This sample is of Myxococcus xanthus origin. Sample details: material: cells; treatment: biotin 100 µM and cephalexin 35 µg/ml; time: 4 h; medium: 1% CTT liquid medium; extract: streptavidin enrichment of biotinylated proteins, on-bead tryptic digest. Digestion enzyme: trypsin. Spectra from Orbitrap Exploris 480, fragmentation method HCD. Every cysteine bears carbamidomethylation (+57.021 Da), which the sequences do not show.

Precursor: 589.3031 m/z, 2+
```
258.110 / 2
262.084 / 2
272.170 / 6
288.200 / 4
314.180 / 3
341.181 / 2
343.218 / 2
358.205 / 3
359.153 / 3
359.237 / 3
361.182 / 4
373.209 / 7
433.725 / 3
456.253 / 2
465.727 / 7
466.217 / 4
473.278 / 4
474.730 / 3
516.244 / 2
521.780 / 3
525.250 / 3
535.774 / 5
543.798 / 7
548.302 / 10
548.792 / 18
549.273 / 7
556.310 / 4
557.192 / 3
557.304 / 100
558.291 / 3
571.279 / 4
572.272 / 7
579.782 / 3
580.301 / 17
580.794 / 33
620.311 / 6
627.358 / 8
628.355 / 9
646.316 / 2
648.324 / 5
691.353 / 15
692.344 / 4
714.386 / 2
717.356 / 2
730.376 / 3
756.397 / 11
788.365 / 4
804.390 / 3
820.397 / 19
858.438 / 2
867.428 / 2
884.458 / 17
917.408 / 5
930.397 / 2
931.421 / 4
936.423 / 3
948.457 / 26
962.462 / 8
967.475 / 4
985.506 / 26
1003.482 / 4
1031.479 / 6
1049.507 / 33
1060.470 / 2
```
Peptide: KTQEAM[+15.9949]NAIR
Confidence: almost certain, 99%
Next best: none found
Modifications: oxidation on M6
Molecular formula: C47H84N16O17S
Precursor error: -0.4 ppm
Explained intensity: 69%
Cleavages seen: 9 of 9
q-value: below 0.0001
Neutral mass: 1176.592 Da
Fragment annotation: y2 (288.20); b3-NH3 (341.18); b3 (358.21); int TQE (359.15); y3 (359.24); y4-NH3 (456.25); y8-H2O++ (465.73); y8-NH3++ (466.22); y4 (473.28); y8++ (474.73); y9-H2O++ (516.24); y9++ (525.25); parent-CH4SO++ (557.30); b5 (558.29); parent-H2O++ (580.30); parent-NH3++ (580.79); y5 (620.31); y6-CH4SO (627.36); y6 (691.35); y7-CH4SO (756.40); y7 (820.40); y8-CH4SO (884.46); y8-NH3 (931.42); y8 (948.46); y9-CH4SO (985.51); b9 (1003.48); y9-H2O (1031.48); y9 (1049.51)
Probable co-eluting peptide: SQGTSAAAMPEK (2+, m/z 589.28): y3 (373.21); y6 (646.32); y7 (717.36); y8 (804.39); y10 (962.46)